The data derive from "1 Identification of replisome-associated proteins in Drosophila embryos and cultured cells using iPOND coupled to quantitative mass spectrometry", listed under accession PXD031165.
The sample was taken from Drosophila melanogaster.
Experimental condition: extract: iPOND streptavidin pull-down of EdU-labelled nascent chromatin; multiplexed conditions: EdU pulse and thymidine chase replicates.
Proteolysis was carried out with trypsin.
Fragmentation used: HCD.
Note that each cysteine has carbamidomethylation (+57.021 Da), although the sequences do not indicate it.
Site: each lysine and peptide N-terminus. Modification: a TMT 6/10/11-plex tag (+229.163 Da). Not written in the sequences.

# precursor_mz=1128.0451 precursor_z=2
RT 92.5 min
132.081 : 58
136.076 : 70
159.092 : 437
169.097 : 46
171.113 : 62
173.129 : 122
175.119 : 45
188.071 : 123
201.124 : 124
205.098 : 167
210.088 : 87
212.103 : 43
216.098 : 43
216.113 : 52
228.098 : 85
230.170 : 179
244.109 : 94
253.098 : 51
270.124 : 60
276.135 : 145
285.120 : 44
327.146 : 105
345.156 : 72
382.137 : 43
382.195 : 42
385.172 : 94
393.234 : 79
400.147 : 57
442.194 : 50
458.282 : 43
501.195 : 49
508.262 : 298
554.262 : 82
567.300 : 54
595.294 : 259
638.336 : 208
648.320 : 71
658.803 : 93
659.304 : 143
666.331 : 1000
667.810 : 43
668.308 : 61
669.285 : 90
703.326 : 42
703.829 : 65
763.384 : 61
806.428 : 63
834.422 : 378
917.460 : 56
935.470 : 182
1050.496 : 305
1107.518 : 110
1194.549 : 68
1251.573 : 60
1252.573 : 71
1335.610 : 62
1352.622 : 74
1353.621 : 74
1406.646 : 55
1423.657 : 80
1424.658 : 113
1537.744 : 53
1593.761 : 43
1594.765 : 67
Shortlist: {"YDSAPATDGSGTALGWTVAW": "99%"}
Mods: only the fixed ones
Formula: C99[13C]4H148N23[15N]O33
Precursor error: +0.5 ppm
Bonds covered: 16 of 19
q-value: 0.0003
Source protein: Streptavidin (P22629)
Position in protein: 84-103
Taxon: Streptomyces avidinii
Specificity: one end was not made by the enzyme
Interpreted peaks:
  205.10 y1
  276.14 y2
  393.23 b1
  508.26 b2
  595.29 b3
  666.33 b4
  763.38 b5
  834.42 b6
  935.47 b7
  1050.50 b8
  1107.52 b9
  1194.55 b10
  1251.57 b11
  1352.62 b12
  1423.66 b13
  1593.76 b15
  648.32 b4-H2O
  917.46 b7-H2O
  567.30 a3
  638.34 a4
  806.43 a6
  169.10 AP internal
  171.11 LG internal
  173.13 TV-CO internal
  201.12 TV internal
  216.11 GW-CO internal
  244.11 GW internal
  327.15 GWT-H2O internal
  345.16 GWT internal
  385.17 PATD internal
  442.19 PATDG internal
  136.08 immonium Y
  159.09 immonium W
  230.17 intact tag
  1252.57 b11 13C
  1353.62 b12 13C
  1424.66 b13 13C
  1594.77 b15 13C